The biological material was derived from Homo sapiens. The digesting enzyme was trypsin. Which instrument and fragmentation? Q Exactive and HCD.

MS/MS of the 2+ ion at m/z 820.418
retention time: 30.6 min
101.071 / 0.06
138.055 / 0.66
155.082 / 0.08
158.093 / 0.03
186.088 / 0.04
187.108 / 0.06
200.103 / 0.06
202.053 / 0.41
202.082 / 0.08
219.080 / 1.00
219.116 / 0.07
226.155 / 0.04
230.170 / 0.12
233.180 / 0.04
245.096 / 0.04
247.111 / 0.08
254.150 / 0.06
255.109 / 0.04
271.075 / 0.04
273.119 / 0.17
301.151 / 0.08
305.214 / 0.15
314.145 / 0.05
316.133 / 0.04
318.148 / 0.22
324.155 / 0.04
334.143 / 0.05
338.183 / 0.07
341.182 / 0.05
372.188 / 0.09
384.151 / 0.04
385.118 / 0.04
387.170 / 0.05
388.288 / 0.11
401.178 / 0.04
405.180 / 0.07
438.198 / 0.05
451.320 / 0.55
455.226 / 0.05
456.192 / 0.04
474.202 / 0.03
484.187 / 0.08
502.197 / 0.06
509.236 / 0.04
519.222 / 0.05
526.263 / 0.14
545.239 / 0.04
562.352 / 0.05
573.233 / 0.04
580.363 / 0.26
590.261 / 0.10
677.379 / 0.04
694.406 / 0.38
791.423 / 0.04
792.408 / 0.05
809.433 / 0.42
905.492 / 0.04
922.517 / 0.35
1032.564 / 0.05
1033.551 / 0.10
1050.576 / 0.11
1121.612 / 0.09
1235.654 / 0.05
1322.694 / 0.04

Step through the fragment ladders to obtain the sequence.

Precursor (2+) at m/z 820.418: neutral mass 1638.821 Da.

y series | from C-terminus | start H2O + H+ (19.018):
y1 451.320: +432.302 = K(+304.21)
y2 580.363: +129.043 = E
y3 694.406: +114.043 = N
y4 809.433: +115.027 = D
y5 922.517: +113.084 = L/I
y6 1050.576: +128.059 = Q
y7 1121.612: +71.036 = A
y8 1235.654: +114.042 = N
y9 1322.694: +87.040 = S
Final y -> MH+: 317.13 = a gap (could be M + W, in either order)

For the b series, read from the N-terminus and start from a proton (1.007):
b2 219.080: +218.073 = a gap (could be A + M(+15.99), or M + S, in either order)
b3 318.148: +99.068 = V
b4 405.180: +87.032 = S
b5 519.222: +114.042 = N
b6 590.261: +71.039 = A

These steps get as far as [218.073 Da]VSNAQLDNEK(+304.21), leaving the gaps open. Leu and Ile weigh the same, so both are written L.

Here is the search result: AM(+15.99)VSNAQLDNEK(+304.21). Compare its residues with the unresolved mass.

218.073 = AM(+15.99) (calculated 218.073)
Peptide mass: 1638.821 Da (calculated).

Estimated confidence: very high, 99%
Assigned peaks:
101.07: imm(Q)
155.08: b2-CH4SO
158.09: int(NA-CO)
186.09: int(NA)
187.11: int(VS)
200.10: int(AQ)
202.08: int(SN)
219.08: b2
219.12: int(M(+15.99)V-CO)
247.11: int(M(+15.99)V)
254.15: b3-CH4SO
255.11: int(SNA-H2O)
273.12: int(SNA)
301.15: int(VSN)
305.21: intact tag
314.15: int(NAQ)
316.13: int(M(+15.99)VS-H2O)
318.15: b3
334.14: int(M(+15.99)VS)
341.18: b4-CH4SO
372.19: int(VSNA)
387.17: b4-H2O
401.18: int(SNAQ)
405.18: b4
451.32: y1
455.23: b5-CH4SO
502.20: b5-NH3
519.22: b5
526.26: b6-CH4SO
562.35: y2-H2O
573.23: b6-NH3
580.36: y2
590.26: b6
677.38: y3-NH3
694.41: y3
791.42: y4-H2O
792.41: y4-NH3
809.43: y4
905.49: y5-NH3
922.52: y5
1032.56: y6-H2O
1033.55: y6-NH3
1050.58: y6
1121.61: y7
1235.65: y8
1322.69: y9